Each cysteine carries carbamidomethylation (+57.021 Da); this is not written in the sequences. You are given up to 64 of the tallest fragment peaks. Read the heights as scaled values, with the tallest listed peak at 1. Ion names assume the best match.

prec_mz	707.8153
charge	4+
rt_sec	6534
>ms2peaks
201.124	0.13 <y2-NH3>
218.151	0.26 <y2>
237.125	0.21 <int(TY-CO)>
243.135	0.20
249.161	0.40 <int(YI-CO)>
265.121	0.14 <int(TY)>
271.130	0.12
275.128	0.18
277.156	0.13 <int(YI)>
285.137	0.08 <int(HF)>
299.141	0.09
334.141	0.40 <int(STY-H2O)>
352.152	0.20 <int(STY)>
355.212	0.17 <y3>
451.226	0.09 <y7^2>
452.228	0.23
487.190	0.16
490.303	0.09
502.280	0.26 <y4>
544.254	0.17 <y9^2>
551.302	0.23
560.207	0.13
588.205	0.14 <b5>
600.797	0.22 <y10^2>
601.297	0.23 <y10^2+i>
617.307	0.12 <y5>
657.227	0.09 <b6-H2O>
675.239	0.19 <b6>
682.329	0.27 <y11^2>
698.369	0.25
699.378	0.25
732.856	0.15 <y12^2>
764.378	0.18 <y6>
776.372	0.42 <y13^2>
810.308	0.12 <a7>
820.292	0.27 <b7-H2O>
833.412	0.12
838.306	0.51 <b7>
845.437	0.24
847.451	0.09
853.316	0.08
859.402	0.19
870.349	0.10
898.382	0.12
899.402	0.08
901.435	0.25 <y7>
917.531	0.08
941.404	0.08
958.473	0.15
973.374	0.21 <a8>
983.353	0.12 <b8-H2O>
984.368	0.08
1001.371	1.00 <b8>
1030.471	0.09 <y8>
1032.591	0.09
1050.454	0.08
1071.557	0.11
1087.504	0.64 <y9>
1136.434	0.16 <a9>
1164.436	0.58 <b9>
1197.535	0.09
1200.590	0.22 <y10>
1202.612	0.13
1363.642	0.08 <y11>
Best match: DGYDHSYYYISTYIGEHFDFHAK
Estimated probability: 99%
Other candidates: none found
Formula: C133H170N30O40
Error: +4.6 ppm
Organism: Bombyx mori
Observed mass: 2827.232 Da
Order taken from the database: D1-H5, A22-K23

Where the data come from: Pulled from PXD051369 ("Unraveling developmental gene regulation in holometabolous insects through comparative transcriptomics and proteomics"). The material is from Bombyx mori. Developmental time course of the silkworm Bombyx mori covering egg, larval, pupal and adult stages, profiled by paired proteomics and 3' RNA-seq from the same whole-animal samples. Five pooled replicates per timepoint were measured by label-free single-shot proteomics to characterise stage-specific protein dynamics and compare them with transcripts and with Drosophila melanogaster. Experimental condition: material: whole animal; time: egg, freshly laid (white); stage: egg. Peptides were produced with trypsin as the protease. Instrument = Orbitrap Exploris 480; fragmentation = HCD.